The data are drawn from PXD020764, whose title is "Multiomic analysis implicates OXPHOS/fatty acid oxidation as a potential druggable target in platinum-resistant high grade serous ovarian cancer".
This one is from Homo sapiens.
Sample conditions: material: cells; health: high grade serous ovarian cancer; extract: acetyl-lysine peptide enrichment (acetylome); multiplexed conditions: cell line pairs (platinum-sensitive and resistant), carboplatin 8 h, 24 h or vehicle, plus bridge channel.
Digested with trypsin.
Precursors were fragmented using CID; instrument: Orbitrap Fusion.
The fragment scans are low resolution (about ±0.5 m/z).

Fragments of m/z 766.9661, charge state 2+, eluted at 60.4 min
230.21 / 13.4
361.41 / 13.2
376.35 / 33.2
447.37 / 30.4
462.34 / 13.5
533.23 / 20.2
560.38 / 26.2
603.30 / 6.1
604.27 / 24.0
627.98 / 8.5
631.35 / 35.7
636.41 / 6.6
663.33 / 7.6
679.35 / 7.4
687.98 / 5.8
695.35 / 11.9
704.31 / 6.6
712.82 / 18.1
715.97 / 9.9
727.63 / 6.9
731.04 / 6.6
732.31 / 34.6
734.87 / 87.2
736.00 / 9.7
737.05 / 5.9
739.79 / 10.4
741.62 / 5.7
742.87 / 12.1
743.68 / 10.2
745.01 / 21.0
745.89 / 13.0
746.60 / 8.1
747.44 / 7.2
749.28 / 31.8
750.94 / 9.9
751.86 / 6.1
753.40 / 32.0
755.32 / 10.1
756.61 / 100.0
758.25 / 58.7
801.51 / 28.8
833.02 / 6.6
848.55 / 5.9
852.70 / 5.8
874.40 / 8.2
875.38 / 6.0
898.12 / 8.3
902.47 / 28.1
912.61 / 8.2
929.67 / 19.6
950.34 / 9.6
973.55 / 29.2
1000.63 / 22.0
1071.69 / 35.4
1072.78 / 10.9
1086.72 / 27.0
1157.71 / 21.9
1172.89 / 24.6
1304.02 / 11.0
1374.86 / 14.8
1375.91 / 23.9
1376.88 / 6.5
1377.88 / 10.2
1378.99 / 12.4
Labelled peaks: {"376.35": "y1 +K[TMT6plex]", "447.37": "y2 +A", "560.38": "y3 +L", "631.35": "y4 +A", "801.51": "y5 +K[Acetyl]", "929.67": "y6 +Q", "1000.63": "y7 +A", "1071.69": "y8 +A", "1172.89": "y9 +T", "361.41": "b1 +[TMT6plex]-M", "462.34": "b2 +T", "533.23": "b3 +A", "604.27": "b4 +A", "732.31": "b5 +Q", "902.47": "b6 +K[Acetyl]", "973.55": "b7 +A", "1086.72": "b8 +L", "1157.71": "b9 +A", "912.61": "y6-NH3", "704.31": "a5", "758.25": "precursor-H2O++", "1072.78": "y8 13C"}
Peptide call: [TMT6plex]-MTAAQK[Acetyl]ALAK[TMT6plex] (confidence 99%)
Chemical formula: C62[13C]8H123N15[15N]2O18S
Theoretical neutral mass: 1531.9162 Da
Error: +1.0 ppm
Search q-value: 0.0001
Species: Homo sapiens
Order not shown by the fragments: none